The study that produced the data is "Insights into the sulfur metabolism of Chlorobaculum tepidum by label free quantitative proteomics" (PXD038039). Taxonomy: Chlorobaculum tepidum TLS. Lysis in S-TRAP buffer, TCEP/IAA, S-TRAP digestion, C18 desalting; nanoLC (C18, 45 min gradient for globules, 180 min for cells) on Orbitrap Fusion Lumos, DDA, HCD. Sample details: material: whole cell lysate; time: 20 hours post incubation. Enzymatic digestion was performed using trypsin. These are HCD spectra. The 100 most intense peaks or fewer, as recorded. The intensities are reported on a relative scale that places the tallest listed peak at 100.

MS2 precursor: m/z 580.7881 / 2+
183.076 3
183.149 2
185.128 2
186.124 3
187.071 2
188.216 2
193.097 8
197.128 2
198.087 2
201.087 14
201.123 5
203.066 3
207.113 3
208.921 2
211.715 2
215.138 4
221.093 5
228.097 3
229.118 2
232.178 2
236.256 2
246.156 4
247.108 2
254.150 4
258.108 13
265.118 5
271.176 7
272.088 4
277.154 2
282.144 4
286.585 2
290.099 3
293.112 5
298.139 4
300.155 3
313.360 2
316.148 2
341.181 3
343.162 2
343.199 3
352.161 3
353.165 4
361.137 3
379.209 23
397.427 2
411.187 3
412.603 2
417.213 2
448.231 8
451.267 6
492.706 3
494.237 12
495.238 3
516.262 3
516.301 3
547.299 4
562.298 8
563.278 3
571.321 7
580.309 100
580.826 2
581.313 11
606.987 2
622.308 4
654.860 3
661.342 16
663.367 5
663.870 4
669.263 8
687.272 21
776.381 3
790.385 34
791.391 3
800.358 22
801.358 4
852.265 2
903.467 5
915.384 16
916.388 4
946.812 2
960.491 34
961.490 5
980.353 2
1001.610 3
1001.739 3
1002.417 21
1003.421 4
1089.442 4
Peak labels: y(2)+ = 246.156 | y(3)+ = 448.231 | y(4)+ = 547.299 | y(5)+ = 661.342 | y(6)+ = 790.385 | y(7)+ = 903.467 | y(8)+ = 960.491 | b(2)+ = 201.087 | b(3)+ = 258.108 | b(2)-H2O+ = 183.076 | int(EGI-H2O) = 282.144 | int(EGI) = 300.155 | int(ENV) = 343.162 | y(6)+ isotope = 791.391 | y(8)+ isotope = 961.490
Plausible peptides:
* AEGIENVW[Oxidation]AR: 90%
Elemental formula: C50H77N15O17
Calculated mass: 1159.5622 Da
Matched intensity: 26%
Source protein: Aminotransferase, class V (CT0070, Q8KG98)
Location: 257-266
Protein's organism: Chlorobaculum tepidum
Precursor neutral mass: 1159.562 Da
Order not fixed by the main ion series: A1-E2, A9-R10